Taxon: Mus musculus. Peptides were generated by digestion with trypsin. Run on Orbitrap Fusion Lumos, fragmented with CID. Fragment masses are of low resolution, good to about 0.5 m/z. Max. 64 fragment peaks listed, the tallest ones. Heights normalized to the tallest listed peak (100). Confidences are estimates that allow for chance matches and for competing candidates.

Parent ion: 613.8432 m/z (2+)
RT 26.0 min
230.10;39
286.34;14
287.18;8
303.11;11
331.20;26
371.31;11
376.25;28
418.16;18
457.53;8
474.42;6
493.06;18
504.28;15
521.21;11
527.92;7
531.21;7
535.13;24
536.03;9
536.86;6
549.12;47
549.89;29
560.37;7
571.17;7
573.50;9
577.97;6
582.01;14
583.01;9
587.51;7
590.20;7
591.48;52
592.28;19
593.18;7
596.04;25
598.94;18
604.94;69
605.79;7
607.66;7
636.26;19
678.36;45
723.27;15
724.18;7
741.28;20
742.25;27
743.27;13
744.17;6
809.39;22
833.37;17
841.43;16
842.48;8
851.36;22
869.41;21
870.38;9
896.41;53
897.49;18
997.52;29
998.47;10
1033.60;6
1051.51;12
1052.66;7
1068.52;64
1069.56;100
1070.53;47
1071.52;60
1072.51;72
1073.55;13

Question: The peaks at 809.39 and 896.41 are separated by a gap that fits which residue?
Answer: The observed gap, 87.02, agrees with the residue mass of serine (S), 87.03.

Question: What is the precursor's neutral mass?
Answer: Subtract 1.00728 from the m/z and multiply the result by 2: 1225.672 Da.

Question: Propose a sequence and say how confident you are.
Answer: [+229.1629]-TSMSSQK[+229.1629] - 0.99

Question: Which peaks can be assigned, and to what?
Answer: 303.11 -> a1, 331.20 -> b1, 376.25 -> y1, 418.16 -> b2, 504.28 -> y2, 521.21 -> a3, 531.21 -> b3-H2O, 549.12 -> b3, 591.48 -> y3, 604.94 -> parent-H2O 2+, 636.26 -> b4, 678.36 -> y4, 723.27 -> b5, 724.18 -> b5 13C, 809.39 -> y5, 833.37 -> b6-H2O, 851.36 -> b6, 896.41 -> y6, 897.49 -> y6 13C

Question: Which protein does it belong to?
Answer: Transforming acidic coiled-coil-containing protein 1 (Tacc1, Q6Y685), residues 628 to 634.

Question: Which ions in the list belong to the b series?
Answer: b1, b2, b3, b4, b5 and b6.

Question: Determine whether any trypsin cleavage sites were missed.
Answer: No site was missed.